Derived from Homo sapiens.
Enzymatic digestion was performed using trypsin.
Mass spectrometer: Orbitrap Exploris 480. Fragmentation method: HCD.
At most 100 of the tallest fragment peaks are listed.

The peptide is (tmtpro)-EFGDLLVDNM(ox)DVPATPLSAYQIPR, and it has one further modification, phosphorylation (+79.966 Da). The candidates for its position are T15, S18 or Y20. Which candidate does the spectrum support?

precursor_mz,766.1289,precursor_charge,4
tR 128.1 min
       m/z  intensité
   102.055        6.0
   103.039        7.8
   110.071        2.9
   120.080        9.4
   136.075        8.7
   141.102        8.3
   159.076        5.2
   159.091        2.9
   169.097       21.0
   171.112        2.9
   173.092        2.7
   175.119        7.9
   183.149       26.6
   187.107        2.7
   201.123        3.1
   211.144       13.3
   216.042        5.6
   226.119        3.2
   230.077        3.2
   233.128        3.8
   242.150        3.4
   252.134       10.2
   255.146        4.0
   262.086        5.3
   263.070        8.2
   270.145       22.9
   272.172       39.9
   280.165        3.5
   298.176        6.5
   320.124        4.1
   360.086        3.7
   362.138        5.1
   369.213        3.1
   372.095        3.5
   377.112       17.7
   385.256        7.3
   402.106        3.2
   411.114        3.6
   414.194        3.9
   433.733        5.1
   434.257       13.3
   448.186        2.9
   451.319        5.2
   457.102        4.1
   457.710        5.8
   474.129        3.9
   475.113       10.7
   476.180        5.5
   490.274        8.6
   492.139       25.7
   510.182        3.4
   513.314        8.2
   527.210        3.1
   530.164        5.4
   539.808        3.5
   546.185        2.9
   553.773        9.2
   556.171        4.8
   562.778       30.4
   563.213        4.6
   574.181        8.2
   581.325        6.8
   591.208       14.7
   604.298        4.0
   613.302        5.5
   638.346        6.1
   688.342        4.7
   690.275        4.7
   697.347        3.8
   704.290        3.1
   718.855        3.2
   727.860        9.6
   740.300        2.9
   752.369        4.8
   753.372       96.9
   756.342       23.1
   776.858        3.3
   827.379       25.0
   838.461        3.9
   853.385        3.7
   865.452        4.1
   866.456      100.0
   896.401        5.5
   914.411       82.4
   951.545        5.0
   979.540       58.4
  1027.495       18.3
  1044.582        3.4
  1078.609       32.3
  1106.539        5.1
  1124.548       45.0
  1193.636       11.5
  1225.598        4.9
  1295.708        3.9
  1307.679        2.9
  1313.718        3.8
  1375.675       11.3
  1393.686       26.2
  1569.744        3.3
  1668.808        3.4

ion(s): y6^2+ at 414.194, y5 at 756.342 and y6 at 827.379 | fits: Y20 | does not fit: S18. Localization to Y20 is in line with y9^2+ at 562.778, y7 at 914.411 and y9 at 1124.548; localization to T15 is not. The modification resides on Y20; written in full, (tmtpro)-EFGDLLVDNM(ox)DVPATPLSAY(ph)QIPR.

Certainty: 0.99
Matched peaks: imm. E at 102.055; imm. F at 120.080; imm. Y at 136.075; int(PA-CO) at 141.102; int(SA) at 159.076; int(PA) at 169.097; int(AT) at 173.092; y1 at 175.119; int(PL-CO) at 183.149; int(LS) at 201.123; int(PL) at 211.144; imm. Y(ph) at 216.042; int(DN) at 230.077; int(QI) at 242.150; int(PAT-H2O) at 252.134; y2-NH3 at 255.146; int(NM(ox)) at 262.086; int(M(ox)D) at 263.070; int(PAT) at 270.145; y2 at 272.172; int(PLS-H2O) at 280.165; int(PLS) at 298.176; int(FGD) at 320.124; int(M(ox)DV) at 362.138; int(VPAT) at 369.213; int(Y(ph)Q) at 372.095; int(DNM(ox)) at 377.112; y3 at 385.256; int(SAY(ph)) at 402.106; y6^2+ at 414.194; b1 at 434.257; y7^2+ at 457.710; int(VDNM(ox)) at 476.180; int(DNM(ox)D) at 492.139; y4 at 513.314; int(SAY(ph)Q) at 530.164; y9-H2O^2+ at 553.773; y9^2+ at 562.778; b2 at 581.325; y10-H2O^2+ at 604.298; y10^2+ at 613.302; b3 at 638.346; y12-H2O^2+ at 688.342; y12^2+ at 697.347; int(PLSAY(ph)Q) at 740.300; b4 at 753.372; y5 at 756.342; y6 at 827.379; a5 at 838.461; b5 at 866.456; y7-H2O at 896.401; y7 at 914.411; a6 at 951.545; b6 at 979.540; y8 at 1027.495; b7 at 1078.609; y9-H2O at 1106.539; y9 at 1124.548; b8 at 1193.636; y10 at 1225.598; b9 at 1307.679; y12-H2O at 1375.675; y12 at 1393.686; b11 at 1569.744; b12 at 1668.808